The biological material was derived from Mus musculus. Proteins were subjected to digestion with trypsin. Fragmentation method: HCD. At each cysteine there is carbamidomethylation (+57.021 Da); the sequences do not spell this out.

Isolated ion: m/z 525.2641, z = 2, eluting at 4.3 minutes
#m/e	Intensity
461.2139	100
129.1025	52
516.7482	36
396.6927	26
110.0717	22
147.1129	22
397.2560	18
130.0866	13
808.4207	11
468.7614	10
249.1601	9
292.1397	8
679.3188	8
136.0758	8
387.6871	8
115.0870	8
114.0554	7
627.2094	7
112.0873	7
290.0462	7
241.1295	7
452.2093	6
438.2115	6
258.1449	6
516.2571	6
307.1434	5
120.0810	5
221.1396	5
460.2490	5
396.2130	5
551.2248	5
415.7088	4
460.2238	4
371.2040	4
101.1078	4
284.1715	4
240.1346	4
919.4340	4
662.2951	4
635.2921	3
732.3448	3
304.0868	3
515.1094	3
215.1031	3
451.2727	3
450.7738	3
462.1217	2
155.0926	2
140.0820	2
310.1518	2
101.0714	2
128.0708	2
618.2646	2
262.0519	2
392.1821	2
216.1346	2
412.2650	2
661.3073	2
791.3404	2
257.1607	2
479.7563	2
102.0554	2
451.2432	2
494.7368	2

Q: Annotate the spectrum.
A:
ion	m/z
y1-H2O	129.1025
precursor-NH3(2+)	516.7482
y1	147.1129
y1-NH3	130.0866
y5	679.3188
b6(2+)	387.6871
b1	114.0554
immonium R-NH3	112.0873
b7(2+)	452.2093
y2-H2O	258.1449
precursor-H2O(2+)	516.2571
y7-NH3(2+)	460.2238
b3	371.2040
immonium K	101.1078
y7-NH3	919.4340
y5-NH3	662.2951
b2	215.1031
b5	618.2646
y5-H2O	661.3073
immonium E	102.0554

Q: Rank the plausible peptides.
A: [+42.0106]-ATRSCREK
Posterior probability: 99%

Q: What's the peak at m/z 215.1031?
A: The peak at m/z 215.1031 is the ion b2, which here means the first 2 residues (AT), charge 1+.